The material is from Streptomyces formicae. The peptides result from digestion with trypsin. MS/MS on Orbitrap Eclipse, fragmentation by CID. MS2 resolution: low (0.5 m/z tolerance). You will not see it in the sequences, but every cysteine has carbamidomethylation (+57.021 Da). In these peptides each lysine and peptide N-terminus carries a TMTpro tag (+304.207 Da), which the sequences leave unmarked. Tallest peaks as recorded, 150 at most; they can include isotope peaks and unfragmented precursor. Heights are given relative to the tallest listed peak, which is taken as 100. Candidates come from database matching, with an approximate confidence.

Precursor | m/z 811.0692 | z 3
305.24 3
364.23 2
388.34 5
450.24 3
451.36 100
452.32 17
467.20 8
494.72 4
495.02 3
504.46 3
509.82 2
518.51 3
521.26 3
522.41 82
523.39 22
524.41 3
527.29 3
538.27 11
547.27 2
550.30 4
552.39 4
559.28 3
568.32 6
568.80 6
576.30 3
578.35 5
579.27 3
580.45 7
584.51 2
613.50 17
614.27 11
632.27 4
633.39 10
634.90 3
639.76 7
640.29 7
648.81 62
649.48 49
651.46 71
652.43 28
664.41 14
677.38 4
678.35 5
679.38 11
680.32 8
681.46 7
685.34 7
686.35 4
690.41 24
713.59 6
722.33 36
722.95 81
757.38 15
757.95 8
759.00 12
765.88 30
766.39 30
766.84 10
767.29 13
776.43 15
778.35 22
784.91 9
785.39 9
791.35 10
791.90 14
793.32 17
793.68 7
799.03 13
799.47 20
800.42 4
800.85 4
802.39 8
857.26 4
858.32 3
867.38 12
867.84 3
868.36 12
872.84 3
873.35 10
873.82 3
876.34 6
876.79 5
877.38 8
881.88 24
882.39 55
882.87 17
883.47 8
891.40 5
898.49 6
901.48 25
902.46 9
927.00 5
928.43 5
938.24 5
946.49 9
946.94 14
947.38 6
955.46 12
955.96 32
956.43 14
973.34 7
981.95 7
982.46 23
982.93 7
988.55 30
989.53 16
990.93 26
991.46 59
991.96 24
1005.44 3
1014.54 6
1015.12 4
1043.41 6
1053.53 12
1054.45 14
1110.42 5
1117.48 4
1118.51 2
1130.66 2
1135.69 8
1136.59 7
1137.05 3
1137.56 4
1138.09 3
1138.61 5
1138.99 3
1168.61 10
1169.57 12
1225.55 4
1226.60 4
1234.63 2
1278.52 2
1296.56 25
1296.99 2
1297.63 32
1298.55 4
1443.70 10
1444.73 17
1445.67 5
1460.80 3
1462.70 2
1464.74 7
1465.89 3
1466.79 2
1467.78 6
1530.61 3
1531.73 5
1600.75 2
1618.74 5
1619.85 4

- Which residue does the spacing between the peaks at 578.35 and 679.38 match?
  Taking the difference yields 101.03, in agreement with threonine (T), residue mass 101.05.

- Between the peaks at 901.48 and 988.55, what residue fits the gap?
  The residue matching the gap of 87.07 is serine (S), residue mass 87.03.

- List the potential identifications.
  1. GTDTSTWDGAFSSYEAK: very high, 99%

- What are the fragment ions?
  y1 at 451.36; y2 at 522.41; y3 at 651.46; y5 at 901.48; y6 at 988.55; y7 at 1135.69; b3 at 578.35; b4 at 679.38; b5 at 766.39; b6 at 867.38; b7 at 1053.53; b8 at 1168.61; b9 at 1225.55; b9++ at 613.50; b10 at 1296.56; b10++ at 648.81; b11 at 1443.70; b11++ at 722.33; b12++ at 765.88; b15++ at 955.46; b16++ at 990.93; y3-H2O at 633.39; b14-H2O++ at 881.88; b15-H2O++ at 946.49; a3 at 550.30; y1 isotope at 452.32; y2 isotope at 523.39; y3 isotope at 652.43; y5 isotope at 902.46; y6 isotope at 989.53; y7 isotope at 1136.59

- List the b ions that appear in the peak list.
  b3, b4, b5, b6, b7, b8, b9, b10, b11, b12, b15 and b16.

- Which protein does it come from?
  Leucine--tRNA ligase (leuS, A0A291Q861), residues 463 to 479.

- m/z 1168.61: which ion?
  m/z 1168.61 is b8: the first 8 residues (GTDTSTWD), charge 1+.

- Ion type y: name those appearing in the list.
  y1, y2, y3, y5, y6 and y7.